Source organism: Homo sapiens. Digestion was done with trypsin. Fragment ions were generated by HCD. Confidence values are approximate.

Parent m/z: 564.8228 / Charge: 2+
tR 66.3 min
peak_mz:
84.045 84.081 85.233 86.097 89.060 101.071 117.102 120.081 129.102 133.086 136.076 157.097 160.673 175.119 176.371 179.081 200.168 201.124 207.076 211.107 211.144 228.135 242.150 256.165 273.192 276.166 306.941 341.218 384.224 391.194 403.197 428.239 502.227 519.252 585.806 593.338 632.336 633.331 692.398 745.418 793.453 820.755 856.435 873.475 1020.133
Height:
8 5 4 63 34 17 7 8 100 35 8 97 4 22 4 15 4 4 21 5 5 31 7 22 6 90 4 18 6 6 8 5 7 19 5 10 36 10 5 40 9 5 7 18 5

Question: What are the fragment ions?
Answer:
84.05 imm(Q-NH3)
86.10 imm(L/I)
101.07 imm(Q)
129.10 a1
157.10 b1
175.12 y1
228.14 internal-VQ
242.15 internal-QL
256.17 b2
276.17 y2
341.22 internal-VQL
384.22 b3
391.19 y3
428.24 y7-H2O²⁺
502.23 y4-NH3
519.25 y4
632.34 y5
745.42 y6
873.48 y7

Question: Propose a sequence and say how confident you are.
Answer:
* [+43.0058]-IVQLIQDTR | high, 99%

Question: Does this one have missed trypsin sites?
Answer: Zero missed sites.

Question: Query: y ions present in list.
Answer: y1, y2, y3, y4, y5, y6 and y7.

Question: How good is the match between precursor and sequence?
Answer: The theoretical value, m/z 564.8222, yields a relative error of +1.0 ppm.